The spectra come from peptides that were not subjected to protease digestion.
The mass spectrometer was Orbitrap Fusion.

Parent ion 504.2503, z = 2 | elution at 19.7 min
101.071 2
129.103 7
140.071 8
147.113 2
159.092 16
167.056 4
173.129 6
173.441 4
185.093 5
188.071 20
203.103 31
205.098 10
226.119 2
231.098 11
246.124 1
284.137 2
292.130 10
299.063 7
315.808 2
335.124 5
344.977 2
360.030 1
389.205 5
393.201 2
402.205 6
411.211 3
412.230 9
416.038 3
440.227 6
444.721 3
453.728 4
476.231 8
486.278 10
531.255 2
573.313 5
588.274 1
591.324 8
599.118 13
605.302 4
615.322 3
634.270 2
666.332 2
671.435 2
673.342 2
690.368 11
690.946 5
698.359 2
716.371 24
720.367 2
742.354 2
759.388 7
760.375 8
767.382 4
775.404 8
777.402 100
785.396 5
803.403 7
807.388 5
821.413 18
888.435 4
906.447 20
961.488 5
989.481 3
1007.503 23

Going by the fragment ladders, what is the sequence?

Precursor m/z 504.2503, charge 2+, neutral mass 1006.486 Da.

y-ion series, C-terminus onward, starting at 19.018 (water plus a proton):
y1 205.098: +186.080 = W
y2 292.130: +87.032 = S
y 690.368: +398.238 = residues left unassigned
y 777.402: +87.034 = S
y 906.447: +129.045 = E
Going from the last y ion to the whole peptide (MH+): 101.05 = T

From the N-terminus, the b series, with one proton (1.007) as its origin:
b2 231.098: +230.091 = a gap that fits E + T, or M + V (order open)
b 531.255: +300.157 = residues left unassigned
b 588.274: +57.019 = G
b 716.371: +128.097 = K
b 803.403: +87.032 = S
From the final b ion to the full peptide (MH+, water subtracted): 186.08 = W

Joining the ladders at b 531.255 and y 690.368: 213.12 = a gap that fits G + R, or N + V (order open)

These steps get as far as TES{213.12}GKSW, leaving the gaps open.

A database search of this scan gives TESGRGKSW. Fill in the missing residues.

GR weighs 213.123, for the gap of 213.12.
Calculated mass 1006.483 Da; observed 1006.486 Da.

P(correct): 99%
Peaks accounted for: 205.10: y1; 292.13: y2; 690.37: y6; 777.40: y7; 389.21: y7^2; 906.45: y8; 453.73: y8^2; 231.10: b2; 531.26: b5; 588.27: b6; 716.37: b7; 803.40: b8; 402.21: b8^2; 673.34: y6-NH3; 759.39: y7-H2O; 760.38: y7-NH3; 888.44: y8-H2O; 444.72: y8-H2O^2; 698.36: b7-H2O; 785.40: b8-H2O; 393.20: b8-H2O^2; 203.10: a2; 775.40: a8; 159.09: immonium W